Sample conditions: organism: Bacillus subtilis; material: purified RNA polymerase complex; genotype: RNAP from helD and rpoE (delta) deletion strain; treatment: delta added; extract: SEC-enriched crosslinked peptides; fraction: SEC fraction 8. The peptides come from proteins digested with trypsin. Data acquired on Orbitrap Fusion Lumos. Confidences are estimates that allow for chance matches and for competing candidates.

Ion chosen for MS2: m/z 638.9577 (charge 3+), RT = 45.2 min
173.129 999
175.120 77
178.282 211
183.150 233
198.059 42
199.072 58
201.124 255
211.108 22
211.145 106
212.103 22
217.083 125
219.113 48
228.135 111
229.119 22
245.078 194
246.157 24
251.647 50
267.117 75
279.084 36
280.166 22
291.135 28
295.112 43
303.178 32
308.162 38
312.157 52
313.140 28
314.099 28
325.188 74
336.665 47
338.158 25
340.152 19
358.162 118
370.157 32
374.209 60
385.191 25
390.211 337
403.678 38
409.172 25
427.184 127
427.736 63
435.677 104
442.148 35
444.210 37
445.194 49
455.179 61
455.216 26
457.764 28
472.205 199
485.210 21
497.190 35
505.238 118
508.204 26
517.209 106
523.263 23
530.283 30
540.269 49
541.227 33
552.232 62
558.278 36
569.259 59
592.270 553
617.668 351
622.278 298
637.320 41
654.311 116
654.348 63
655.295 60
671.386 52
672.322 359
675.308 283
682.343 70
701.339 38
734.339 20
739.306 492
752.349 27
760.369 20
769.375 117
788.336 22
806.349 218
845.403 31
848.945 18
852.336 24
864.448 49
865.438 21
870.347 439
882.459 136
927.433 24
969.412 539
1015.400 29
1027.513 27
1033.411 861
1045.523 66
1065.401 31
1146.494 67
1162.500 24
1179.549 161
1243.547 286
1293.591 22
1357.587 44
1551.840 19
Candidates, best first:
  SLDEINPIYMM[+15.9949]SDSGAR - low, 50%
  SLDELNPIYMM[+15.9949]SDSGAR - low, 50%
Mass alone cannot separate the I and L versions.
Peak annotations, taking the likeliest candidate:
a2+	173.129
y1+	175.120
internal PI-CO	183.150
b2+	201.124
internal PI	211.145
internal NP	212.103
internal DE-CO	217.083
internal IN	228.135
internal LD	229.119
internal DE	245.078
y2+	246.157
internal YM-CO	267.117
internal MM[+15.9949]	279.084
internal YM	295.112
y3+	303.178
internal INP	325.188
y7-CH4SO++	338.158
internal LDE-H2O	340.152
internal LDE	358.162
y7++	370.157
internal PIY	374.209
y4+	390.211
y8-CH4SO++	403.678
b4-H2O+	427.184
y8++	435.677
internal YMM[+15.9949]	442.148
b4+	445.194
internal DEIN	472.205
y9-CH4SO++	485.210
y5+	505.238
y9-H2O++	508.204
y9++	517.209
a5+	530.283
b5-H2O+	540.269
b5+	558.278
y6+	592.270
y11++	622.278
b6-H2O+	654.311
b6-NH3+	655.295
b6+	672.322
y7-CH4SO+	675.308
y7+	739.306
b7-NH3+	752.349
b7+	769.375
y8-CH4SO+	806.349
y8-H2O+	852.336
b8-H2O+	864.448
b8-NH3+	865.438
y8+	870.347
b8+	882.459
y9-CH4SO+	969.412
y9-H2O+	1015.400
b9-H2O+	1027.513
y9+	1033.411
b9+	1045.523
y10+	1146.494
y11-CH4SO+	1179.549
y11+	1243.547
y12-CH4SO+	1293.591
y12+	1357.587